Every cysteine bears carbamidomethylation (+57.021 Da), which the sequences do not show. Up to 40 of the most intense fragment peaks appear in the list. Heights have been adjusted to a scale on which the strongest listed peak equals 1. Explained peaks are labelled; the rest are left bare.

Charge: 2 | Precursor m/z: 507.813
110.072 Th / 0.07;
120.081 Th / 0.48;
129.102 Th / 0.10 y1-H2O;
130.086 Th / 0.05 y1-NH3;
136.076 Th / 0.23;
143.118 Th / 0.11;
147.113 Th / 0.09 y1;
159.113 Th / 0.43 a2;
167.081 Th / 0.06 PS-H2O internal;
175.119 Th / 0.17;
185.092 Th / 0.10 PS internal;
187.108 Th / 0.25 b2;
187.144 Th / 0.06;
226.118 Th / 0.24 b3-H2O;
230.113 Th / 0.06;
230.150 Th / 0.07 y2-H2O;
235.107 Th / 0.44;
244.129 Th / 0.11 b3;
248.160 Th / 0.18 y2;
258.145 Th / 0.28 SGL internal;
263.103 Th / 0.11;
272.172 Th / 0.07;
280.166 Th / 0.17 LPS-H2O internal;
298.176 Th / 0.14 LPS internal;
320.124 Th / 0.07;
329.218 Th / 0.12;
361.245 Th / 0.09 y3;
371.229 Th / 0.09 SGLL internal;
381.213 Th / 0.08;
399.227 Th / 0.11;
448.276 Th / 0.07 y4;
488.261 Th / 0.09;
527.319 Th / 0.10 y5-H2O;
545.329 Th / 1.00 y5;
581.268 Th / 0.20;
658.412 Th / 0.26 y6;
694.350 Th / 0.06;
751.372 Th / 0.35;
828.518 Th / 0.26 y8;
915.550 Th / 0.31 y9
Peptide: VSGLLPSITK
ID confidence: 99%
Other possibilities: none
Modifications: none
Formula: C46H83N11O14
Calculated monoisotopic mass: 1013.6121 Da
Bond coverage: 9 of 9
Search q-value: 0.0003
Measured neutral mass: 1013.611 Da
Order taken from the database: none

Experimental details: Species listed for the study: Spodoptera frugiperda and Trichoplusia ni. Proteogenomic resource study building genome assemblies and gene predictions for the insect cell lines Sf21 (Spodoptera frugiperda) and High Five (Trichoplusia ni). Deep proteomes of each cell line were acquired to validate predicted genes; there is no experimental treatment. Experimental condition: strain: Sf21; material: cells; extract: tryptic peptides, high pH reversed-phase prefractionated; method: MaxQuant Andromeda peak list, HCD FTMS. Peptides were generated by digestion with trypsin. The software merged each recognised isotope cluster into one peak at charge 1.